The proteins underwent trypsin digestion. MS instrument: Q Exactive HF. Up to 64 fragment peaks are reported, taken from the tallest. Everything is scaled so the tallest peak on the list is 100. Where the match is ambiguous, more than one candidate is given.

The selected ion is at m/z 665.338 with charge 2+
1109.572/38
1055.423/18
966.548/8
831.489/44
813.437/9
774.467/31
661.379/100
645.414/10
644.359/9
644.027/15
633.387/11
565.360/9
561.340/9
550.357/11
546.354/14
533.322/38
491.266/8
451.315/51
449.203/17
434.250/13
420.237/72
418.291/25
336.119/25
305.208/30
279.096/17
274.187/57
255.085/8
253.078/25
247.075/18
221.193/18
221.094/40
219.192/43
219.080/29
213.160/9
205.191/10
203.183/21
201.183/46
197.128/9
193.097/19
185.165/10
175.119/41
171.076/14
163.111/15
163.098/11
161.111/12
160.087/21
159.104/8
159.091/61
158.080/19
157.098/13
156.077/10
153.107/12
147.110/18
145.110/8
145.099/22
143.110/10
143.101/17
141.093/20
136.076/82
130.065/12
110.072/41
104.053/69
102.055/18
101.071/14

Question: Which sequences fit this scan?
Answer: (itraq8)-DLQLGYDMA
Posterior probability: 99%

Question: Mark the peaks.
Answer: {"101.071": "imm Q", "104.053": "imm M", "136.076": "imm Y", "221.094": "y2", "336.119": "y3", "420.237": "b1", "449.203": "int LGYD", "533.322": "b2", "633.387": "a3", "644.359": "b3-NH3", "661.379": "b3", "774.467": "b4", "831.489": "b5", "1109.572": "b7"}